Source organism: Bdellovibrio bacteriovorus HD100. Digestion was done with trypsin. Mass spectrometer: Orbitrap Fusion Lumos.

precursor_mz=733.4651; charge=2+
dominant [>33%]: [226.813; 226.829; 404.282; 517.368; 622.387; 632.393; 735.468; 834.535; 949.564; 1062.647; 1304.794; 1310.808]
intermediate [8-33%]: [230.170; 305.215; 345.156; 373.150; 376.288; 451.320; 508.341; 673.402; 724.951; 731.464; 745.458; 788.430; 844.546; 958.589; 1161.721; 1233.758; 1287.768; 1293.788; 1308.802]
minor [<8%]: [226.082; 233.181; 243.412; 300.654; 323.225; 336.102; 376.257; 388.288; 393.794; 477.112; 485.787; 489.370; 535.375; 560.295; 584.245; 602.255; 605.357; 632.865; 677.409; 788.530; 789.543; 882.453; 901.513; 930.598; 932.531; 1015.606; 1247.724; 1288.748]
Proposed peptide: [+304.2071]-VLDLVNGK[+304.2071]
ID confidence: 0.65
Close rivals: [+304.2071]-VLLDVNGK[+304.2071] [0.10]
Ion assignments (best match): 404.282 b(1), 632.393 b(3), 949.564 y(6), 834.535 y(5), 517.368 b(2), 1062.647 y(7), 622.387 y(3), 451.320 y(1), 376.288 a(1), 305.215 tag ion, 508.341 y(2), 844.546 b(5), 958.589 b(6), 724.951 precursor-NH3++, 1015.606 b(7), 489.370 a(2), 932.531 y(6)-NH3, 605.357 y(3)-NH3, 930.598 a(6)